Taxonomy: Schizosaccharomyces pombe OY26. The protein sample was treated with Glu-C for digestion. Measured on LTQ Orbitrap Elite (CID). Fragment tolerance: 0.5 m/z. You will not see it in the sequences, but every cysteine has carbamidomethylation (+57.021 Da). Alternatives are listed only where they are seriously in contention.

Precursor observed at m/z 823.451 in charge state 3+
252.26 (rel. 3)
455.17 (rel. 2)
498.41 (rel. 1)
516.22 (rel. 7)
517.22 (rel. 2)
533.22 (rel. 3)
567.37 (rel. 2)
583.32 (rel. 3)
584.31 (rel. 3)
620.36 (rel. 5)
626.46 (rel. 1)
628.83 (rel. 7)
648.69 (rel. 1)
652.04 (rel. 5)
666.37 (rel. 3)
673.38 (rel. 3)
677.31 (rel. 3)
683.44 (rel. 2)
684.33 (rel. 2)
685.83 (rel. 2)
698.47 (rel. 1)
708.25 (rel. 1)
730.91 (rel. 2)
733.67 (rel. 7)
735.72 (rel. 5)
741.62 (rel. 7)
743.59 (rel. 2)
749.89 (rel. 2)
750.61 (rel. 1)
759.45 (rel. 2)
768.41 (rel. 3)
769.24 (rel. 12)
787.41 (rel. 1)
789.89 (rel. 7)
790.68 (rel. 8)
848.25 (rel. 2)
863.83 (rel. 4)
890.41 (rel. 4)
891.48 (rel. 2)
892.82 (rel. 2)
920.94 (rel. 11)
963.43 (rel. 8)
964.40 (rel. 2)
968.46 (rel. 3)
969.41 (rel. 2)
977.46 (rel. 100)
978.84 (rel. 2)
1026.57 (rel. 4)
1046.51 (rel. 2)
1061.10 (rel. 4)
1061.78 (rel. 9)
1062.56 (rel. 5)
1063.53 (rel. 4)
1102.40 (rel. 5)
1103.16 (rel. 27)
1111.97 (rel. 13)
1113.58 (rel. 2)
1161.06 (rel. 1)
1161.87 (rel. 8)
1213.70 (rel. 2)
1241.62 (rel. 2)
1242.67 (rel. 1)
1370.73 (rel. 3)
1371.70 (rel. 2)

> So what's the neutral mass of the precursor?
2467.331 Da. Working: subtract the proton mass 1.00728 from the m/z, then multiply by 3.

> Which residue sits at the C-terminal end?
Glutamate, E.

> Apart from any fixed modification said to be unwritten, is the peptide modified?
None to report.

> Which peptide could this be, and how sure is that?
AVKGMWKPSAAQPIIFNLPATVE
Conf.: 0.99
Other contenders: n/a

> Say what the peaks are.
977.46 (b18^2) | 1111.97 (b21^2) | 920.94 (b17^2) | 516.22 (y5) | 789.89 (b15^2) | 1061.10 (b20^2) | 890.41 (y8) | 863.83 (b16^2) | 673.38 (b6) | 517.22 (y5 iso1) | 1213.70 (y11) | 891.48 (y8 iso1)

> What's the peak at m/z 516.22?
What appears at m/z 516.22 is y5, namely the last 5 residues (PATVE), charge 1+.

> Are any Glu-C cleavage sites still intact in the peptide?
No site was missed.

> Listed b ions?
b6, b15, b16, b17, b18, b20 and b21.